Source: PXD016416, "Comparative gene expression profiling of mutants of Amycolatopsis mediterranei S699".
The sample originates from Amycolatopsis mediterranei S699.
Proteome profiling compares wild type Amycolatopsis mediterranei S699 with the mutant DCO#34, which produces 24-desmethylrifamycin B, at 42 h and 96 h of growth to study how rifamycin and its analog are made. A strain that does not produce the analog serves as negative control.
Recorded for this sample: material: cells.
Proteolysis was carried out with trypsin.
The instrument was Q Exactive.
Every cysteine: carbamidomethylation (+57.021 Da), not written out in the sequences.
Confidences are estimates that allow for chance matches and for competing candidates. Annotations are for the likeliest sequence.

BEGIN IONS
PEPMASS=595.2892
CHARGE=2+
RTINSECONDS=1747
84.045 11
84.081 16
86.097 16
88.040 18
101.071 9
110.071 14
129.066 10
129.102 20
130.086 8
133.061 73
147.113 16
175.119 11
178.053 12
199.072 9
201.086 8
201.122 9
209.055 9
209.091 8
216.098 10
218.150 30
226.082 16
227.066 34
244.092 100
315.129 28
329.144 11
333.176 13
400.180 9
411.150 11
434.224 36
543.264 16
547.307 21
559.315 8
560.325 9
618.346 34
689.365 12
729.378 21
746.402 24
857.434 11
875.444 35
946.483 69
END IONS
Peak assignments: y1 (147.113) | y2 (218.150) | y3 (333.176) | y4 (434.224) | y5 (547.307) | y6 (618.346) | y7 (746.402) | y8 (875.444) | y9 (946.483) | b2 (244.092) | b3 (315.129) | y1-H2O (129.102) | y1-NH3 (130.086) | y2-NH3 (201.122) | y7-NH3 (729.378) | y8-H2O (857.434) | b2-H2O (226.082) | b2-NH3 (227.066) | a1 (88.040) | a2 (216.098) | int(AE) (201.086) | int(QAE) (329.144) | int(AEQA) (400.180) | immonium E-H2O (84.045) | immonium K-NH3 (84.081) | immonium L/I (86.097) | immonium Q (101.071)
Best match: DQAEQALTDAK
Reliability: 99%
Modified residues: none
Calculated mass: 1188.5622 Da
Precursor mass error: +1.3 ppm
Share of listed intensity explained: 76%
Cleavages seen: 9 of 10
Protein: non-specific serine/threonine protein kinase (RAM_00255, A0A9R0U4W2)
Organism: Amycolatopsis mediterranei
Neutral mass: 1188.564 Da